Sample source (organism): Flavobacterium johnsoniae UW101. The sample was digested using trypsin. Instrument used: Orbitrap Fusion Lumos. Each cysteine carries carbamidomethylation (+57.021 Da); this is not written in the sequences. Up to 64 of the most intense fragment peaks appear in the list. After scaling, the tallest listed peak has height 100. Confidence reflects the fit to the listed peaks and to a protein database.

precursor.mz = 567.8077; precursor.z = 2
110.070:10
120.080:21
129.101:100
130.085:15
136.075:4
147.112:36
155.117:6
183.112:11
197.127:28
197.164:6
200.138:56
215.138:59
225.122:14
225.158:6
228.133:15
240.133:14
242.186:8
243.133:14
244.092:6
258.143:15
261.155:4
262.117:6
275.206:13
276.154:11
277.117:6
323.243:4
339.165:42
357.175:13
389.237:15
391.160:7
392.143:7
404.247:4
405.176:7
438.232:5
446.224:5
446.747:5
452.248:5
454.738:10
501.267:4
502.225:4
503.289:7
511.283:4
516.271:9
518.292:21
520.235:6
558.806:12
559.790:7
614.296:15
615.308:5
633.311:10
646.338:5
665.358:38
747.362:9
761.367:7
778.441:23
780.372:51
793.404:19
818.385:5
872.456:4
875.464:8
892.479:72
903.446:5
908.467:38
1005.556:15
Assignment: ELNLFNEKK (firm)
Mods: none | Error: -6.4 ppm | Backbone bonds with an ion: 8 of 8 | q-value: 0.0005 | Species: Flavobacterium johnsoniae | Neutral mass: 1133.601 Da | Order not shown by the fragments: none
Assigned peaks: 120.080 = F immonium, 129.101 = y(1)-H2O, 130.085 = y(1)-NH3, 147.112 = y(1), 200.138 = internal LN-CO, 215.138 = a(2), 225.122 = b(2)-H2O, 228.133 = internal LN, 240.133 = internal EK-H2O, 243.133 = b(2), 244.092 = internal NE, 258.143 = internal EK, 262.117 = internal FN, 275.206 = y(2), 339.165 = b(3)-H2O, 357.175 = b(3), 391.160 = internal FNE, 404.247 = y(3), 438.232 = y(7)-NH3(2+), 446.747 = y(7)(2+), 452.248 = b(4)-H2O, 501.267 = y(4)-NH3, 503.289 = y(8)(2+), 518.292 = y(4), 558.806 = p-H2O(2+), 665.358 = y(5), 778.441 = y(6), 875.464 = y(7)-NH3, 892.479 = y(7)
Further peaks fit a co-eluting peptide: KLVFEQIEK, 2+, precursor 567.33. Ions: 242.186 = b(2), 276.154 = y(2), 389.237 = y(3), 646.338 = y(5), 793.404 = y(6), 1005.556 = y(8)